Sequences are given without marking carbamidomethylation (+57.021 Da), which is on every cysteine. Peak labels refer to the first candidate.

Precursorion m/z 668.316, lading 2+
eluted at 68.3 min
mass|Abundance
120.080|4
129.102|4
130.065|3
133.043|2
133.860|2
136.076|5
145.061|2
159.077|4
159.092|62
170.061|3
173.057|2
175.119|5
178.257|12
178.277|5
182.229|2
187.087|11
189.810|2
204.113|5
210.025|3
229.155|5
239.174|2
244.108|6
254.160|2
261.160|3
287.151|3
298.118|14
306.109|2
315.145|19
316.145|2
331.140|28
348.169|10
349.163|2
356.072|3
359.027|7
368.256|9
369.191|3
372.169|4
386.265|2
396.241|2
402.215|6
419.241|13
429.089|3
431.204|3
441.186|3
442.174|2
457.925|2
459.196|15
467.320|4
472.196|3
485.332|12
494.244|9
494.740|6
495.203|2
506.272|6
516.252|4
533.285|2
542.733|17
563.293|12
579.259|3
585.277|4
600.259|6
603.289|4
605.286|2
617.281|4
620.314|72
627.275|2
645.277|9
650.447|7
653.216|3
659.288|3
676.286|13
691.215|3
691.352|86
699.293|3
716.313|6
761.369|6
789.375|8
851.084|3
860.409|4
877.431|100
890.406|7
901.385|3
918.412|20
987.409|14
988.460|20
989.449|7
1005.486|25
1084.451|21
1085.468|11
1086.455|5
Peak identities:
| m/z | ion |
|---|---|
| 175.119 | y1 |
| 419.241 | y3 |
| 506.272 | y4 |
| 563.293 | y5 |
| 620.314 | y6 |
| 691.352 | y7 |
| 877.431 | y8 |
| 1005.486 | y9 |
| 145.061 | b2 |
| 331.140 | b3 |
| 459.196 | b4 |
| 645.277 | b5 |
| 716.313 | b6 |
| 402.215 | y3-NH3 |
| 603.289 | y6-NH3 |
| 860.409 | y8-NH3 |
| 988.460 | y9-NH3 |
| 494.244 | y9-H2O++ |
| 494.740 | y9-NH3++ |
| 441.186 | b4-H2O |
| 442.174 | b4-NH3 |
| 699.293 | b6-NH3 |
| 431.204 | a4 |
| 617.281 | a5 |
| 244.108 | internal GW |
| 287.151 | internal WQ-CO |
| 315.145 | internal WQ |
| 372.169 | internal GWQ |
| 120.080 | immonium F |
| 159.092 | immonium W |
Putative IDs:
1. SGWQWAGGSPFR (0.99)
Calculated monoisotopic mass: 1334.6156 Da | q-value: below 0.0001 | Source protein: Macrophage mannose receptor 1 (Mrc1, Q61830) | Residues: 288-299 | Species: Mus musculus | Residues whose order the peaks leave open: S1-G2, P10-F11

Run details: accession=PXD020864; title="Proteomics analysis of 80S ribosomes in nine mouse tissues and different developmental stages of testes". The sample is from Mus musculus. Conditions of this sample: material: liver; time: adult; extract: 80S ribosome (monosome) proteins. Enzyme: trypsin. For these measurements the instrument was Orbitrap Fusion Lumos and fragmentation was done by HCD.